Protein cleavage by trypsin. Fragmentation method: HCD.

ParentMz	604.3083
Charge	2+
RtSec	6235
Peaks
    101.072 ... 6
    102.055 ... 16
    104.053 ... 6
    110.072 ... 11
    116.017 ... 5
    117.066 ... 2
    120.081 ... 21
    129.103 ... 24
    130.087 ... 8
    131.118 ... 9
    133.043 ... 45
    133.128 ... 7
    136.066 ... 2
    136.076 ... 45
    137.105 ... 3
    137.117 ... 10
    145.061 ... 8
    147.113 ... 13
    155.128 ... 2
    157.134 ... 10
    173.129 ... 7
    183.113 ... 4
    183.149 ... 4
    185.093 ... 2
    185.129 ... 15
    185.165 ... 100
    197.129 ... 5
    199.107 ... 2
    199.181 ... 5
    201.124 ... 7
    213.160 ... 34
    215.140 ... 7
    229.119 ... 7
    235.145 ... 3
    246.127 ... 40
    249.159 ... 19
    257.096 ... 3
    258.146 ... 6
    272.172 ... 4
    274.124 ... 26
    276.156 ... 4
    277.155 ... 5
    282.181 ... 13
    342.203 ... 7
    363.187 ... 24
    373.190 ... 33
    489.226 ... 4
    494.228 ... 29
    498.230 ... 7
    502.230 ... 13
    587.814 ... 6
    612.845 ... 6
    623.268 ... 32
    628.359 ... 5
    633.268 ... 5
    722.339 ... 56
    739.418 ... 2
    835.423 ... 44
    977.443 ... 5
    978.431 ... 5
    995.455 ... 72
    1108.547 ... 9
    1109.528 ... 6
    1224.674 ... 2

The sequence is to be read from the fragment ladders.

The neutral mass is 1206.602 Da for the 2+ precursor at m/z 604.3083.

y ions in order from the C-terminus, measured from water plus a proton (19.018):
y1 147.113: +128.095 = K
y2 276.156: +129.043 = E
y3 363.187: +87.031 = S
y4 494.228: +131.041 = M
y5 623.268: +129.040 = E
y6 722.339: +99.071 = V
y7 835.423: +113.084 = L/I
y8 995.455: +160.032 = C(+57.02)
y9 1108.547: +113.092 = L/I
Last y ion to MH+: 99.06 = V

b series, N-terminal end first, starting from the mass of a proton (1.007):
b2 213.160: +212.153 = perhaps L/I + V (order unknown)
b3 373.190: +160.030 = C(+57.02)

Spectrum assigned to VLC[Carbamidomethyl]LVEMSEK (calc. 1206.599 Da). Telling L from I takes more than these masses.

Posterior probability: 0.99
Peak labels: y1 147.11 | y2 276.16 | y3 363.19 | y4 494.23 | y5 623.27 | y6 722.34 | y7 835.42 | y8 995.46 | y8++ 498.23 | y9 1108.55 | b2 213.16 | b3 373.19 | y1-H2O 129.10 | y1-NH3 130.09 | y2-H2O 258.15 | y8-H2O 977.44 | y8-NH3 978.43 | y8-H2O++ 489.23 | a2 185.17 | int(VE-CO) 201.12 | int(VE) 229.12 | int(LC[Carbamidomethyl]-CO) 246.13 | int(LC[Carbamidomethyl]) 274.12 | int(LVE) 342.20 | int(C[Carbamidomethyl]LVE) 502.23 | imm E 102.06 | imm M 104.05 | imm C(cam) 133.04